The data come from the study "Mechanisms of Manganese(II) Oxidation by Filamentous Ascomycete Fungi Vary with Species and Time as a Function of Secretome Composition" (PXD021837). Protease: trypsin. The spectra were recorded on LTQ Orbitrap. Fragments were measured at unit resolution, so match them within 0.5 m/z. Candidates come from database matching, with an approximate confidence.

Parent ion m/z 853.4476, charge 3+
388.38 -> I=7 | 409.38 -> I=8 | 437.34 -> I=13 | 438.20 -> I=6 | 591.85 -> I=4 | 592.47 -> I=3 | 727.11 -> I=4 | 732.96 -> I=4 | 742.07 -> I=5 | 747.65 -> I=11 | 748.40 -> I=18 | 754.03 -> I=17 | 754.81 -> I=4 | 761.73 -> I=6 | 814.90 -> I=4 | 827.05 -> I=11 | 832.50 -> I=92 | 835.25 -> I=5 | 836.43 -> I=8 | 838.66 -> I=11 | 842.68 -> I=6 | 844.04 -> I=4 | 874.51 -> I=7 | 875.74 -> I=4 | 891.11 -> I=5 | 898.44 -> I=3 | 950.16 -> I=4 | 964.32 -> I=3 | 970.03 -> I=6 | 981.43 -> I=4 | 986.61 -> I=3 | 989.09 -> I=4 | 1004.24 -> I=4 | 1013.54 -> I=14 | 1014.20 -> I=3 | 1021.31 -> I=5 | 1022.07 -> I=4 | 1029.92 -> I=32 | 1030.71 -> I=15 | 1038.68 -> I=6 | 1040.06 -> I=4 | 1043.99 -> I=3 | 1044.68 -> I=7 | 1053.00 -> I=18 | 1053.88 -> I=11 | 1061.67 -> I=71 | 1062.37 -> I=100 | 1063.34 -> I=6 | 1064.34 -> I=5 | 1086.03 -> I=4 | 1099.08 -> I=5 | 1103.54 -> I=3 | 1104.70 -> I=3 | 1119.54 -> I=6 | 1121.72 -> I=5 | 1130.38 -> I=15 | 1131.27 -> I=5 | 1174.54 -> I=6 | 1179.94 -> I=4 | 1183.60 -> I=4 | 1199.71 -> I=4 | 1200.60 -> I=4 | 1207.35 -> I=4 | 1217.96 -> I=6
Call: SIVHPSYNS[Formyl]NTLNNDIM[Oxidation]LIKLK (20%); or SIVHPSYNSNT[Formyl]LNNDIM[Oxidation]LIKLK (15%); or SIVHPS[Formyl]YNSNTLNNDIM[Oxidation]LIKLK (5%)
Positional isomers that this scan does not fully resolve.
Neutral mass: 2557.321 Da
Fragment ions, taking the likeliest candidate:
388.38 -> I=7 "y3" | 409.38 -> I=8 "a4" | 437.34 -> I=13 "b4" | 438.20 -> I=6 "unassigned" | 591.85 -> I=4 "unassigned" | 592.47 -> I=3 "unassigned" | 727.11 -> I=4 "unassigned" | 732.96 -> I=4 "unassigned" | 742.07 -> I=5 "unassigned" | 747.65 -> I=11 "unassigned" | 748.40 -> I=18 "unassigned" | 754.03 -> I=17 "y19(3+)" | 754.81 -> I=4 "unassigned" | 761.73 -> I=6 "unassigned" | 814.90 -> I=4 "unassigned" | 827.05 -> I=11 "unassigned" | 832.50 -> I=92 "unassigned" | 835.25 -> I=5 "unassigned" | 836.43 -> I=8 "unassigned" | 838.66 -> I=11 "unassigned" | 842.68 -> I=6 "unassigned" | 844.04 -> I=4 "unassigned" | 874.51 -> I=7 "unassigned" | 875.74 -> I=4 "unassigned" | 891.11 -> I=5 "unassigned" | 898.44 -> I=3 "b8" | 950.16 -> I=4 "unassigned" | 964.32 -> I=3 "unassigned" | 970.03 -> I=6 "unassigned" | 981.43 -> I=4 "unassigned" | 986.61 -> I=3 "unassigned" | 989.09 -> I=4 "unassigned" | 1004.24 -> I=4 "unassigned" | 1013.54 -> I=14 "b9" | 1014.20 -> I=3 "unassigned" | 1021.31 -> I=5 "unassigned" | 1022.07 -> I=4 "unassigned" | 1029.92 -> I=32 "b18(2+)" | 1030.71 -> I=15 "unassigned" | 1038.68 -> I=6 "unassigned" | 1040.06 -> I=4 "unassigned" | 1043.99 -> I=3 "unassigned" | 1044.68 -> I=7 "unassigned" | 1053.00 -> I=18 "unassigned" | 1053.88 -> I=11 "unassigned" | 1061.67 -> I=71 "y18(2+)" | 1062.37 -> I=100 "unassigned" | 1063.34 -> I=6 "unassigned" | 1064.34 -> I=5 "unassigned" | 1086.03 -> I=4 "unassigned" | 1099.08 -> I=5 "unassigned" | 1103.54 -> I=3 "unassigned" | 1104.70 -> I=3 "unassigned" | 1119.54 -> I=6 "unassigned" | 1121.72 -> I=5 "unassigned" | 1130.38 -> I=15 "y19(2+)" | 1131.27 -> I=5 "unassigned" | 1174.54 -> I=6 "unassigned" | 1179.94 -> I=4 "unassigned" | 1183.60 -> I=4 "unassigned" | 1199.71 -> I=4 "y10-H2O" | 1200.60 -> I=4 "unassigned" | 1207.35 -> I=4 "unassigned" | 1217.96 -> I=6 "unassigned"